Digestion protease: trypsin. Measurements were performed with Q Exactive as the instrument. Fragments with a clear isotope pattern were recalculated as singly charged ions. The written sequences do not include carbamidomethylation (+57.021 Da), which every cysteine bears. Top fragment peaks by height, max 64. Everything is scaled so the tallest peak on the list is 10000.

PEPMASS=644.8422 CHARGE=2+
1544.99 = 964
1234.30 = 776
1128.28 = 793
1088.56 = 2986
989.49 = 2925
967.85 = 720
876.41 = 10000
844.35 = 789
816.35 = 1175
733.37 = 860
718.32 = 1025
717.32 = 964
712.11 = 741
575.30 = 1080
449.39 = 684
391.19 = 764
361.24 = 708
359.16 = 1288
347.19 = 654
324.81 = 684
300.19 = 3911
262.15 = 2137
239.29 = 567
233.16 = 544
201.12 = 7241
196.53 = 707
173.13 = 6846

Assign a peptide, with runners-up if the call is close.
1) TVVLWDLDEAK | 99%

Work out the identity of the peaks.
a(2): 173.13
b(2): 201.12
b(3): 300.19
y(3): 347.19
y(5): 575.30
y(7): 876.41
y(8): 989.49
y(9): 1088.56